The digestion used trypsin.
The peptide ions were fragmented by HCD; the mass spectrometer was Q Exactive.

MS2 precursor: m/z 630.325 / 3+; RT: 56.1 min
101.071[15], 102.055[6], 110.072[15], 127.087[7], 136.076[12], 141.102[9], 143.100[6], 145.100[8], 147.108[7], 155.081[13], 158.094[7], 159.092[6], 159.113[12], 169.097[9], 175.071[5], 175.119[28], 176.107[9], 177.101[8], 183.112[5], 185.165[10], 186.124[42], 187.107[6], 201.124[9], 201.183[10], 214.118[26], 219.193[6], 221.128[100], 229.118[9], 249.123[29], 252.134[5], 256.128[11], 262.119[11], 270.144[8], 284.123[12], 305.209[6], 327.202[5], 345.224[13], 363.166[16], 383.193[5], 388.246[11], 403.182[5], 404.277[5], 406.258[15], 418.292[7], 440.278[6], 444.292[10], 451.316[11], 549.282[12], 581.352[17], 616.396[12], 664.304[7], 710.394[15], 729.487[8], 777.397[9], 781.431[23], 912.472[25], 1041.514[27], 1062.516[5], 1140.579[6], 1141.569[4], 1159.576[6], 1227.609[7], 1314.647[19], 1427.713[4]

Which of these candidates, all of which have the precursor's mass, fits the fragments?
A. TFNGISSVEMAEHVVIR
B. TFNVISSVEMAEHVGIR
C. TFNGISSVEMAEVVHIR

Choice B (TFNVISSVEMAEHVGIR). Matched b and y ions stand at 3 for A, 13 for B and 3 for C.

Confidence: almost certain, 99%
Peak identities:
mz,ion
175.12,y1
345.22,y3
444.29,y4
581.35,y5
710.39,y6
781.43,y7
912.47,y8
1041.51,y9
1140.58,y10
1227.61,y11
1314.65,y12
249.12,b2
363.17,b3
158.09,y1-17
221.13,a2
159.11,internal SV-28
169.10,internal SV-18
175.07,internal SS
183.11,internal IS-18
186.12,internal NV-28
187.11,internal SV
201.12,internal IS
214.12,internal NV
229.12,internal VE
262.12,internal FN
327.20,internal NVI
403.18,internal SSVE
102.06,imm(E)
110.07,imm(H)